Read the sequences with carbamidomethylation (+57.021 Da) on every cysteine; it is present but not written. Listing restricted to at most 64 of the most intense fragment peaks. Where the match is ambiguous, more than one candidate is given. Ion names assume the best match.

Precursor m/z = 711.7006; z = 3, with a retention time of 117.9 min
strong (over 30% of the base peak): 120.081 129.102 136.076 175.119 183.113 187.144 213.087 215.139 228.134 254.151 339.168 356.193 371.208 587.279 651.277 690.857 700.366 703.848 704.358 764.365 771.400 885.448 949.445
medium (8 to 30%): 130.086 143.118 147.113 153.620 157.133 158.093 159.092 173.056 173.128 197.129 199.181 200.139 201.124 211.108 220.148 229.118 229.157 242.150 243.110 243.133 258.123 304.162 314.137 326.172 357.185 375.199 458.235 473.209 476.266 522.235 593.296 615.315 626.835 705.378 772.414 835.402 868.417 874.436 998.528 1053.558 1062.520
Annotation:
158.093,y1-NH3+
175.119,y1+
200.139,a2+
211.108,b2-NH3+
228.134,b2+
304.162,y2+
339.168,b3-NH3+
356.193,b3+
357.185,y3-H2O+
375.199,y3+
458.235,y4-CH4SO+
522.235,y4+
587.279,y5-CH4SO+
651.277,y5+
700.366,y6-CH4SO+
764.365,y6+
771.400,y7-CH4SO+
835.402,y7+
885.448,y8-CH4SO+
949.445,y8+
998.528,y9-CH4SO+
1053.558,b10-H2O+
1062.520,y9+
Ranking:
1) LNQIGTLTETLNAIEM(+15.99)AER (near certain)
Modifications: oxidation on M16; Formula: C89H153N25O33S; Calculated monoisotopic mass: 2132.0783 Da; Error: +0.8 ppm; Backbone bonds with an ion: 11 of 18; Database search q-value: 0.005; Neutral mass: 2132.080 Da

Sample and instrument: Experimental condition: organism: Clostridium kluyveri-dominated enrichment culture; material: cell pellet; medium: mineral medium. Digested with trypsin. MS instrument: Q Exactive | fragmentation: HCD.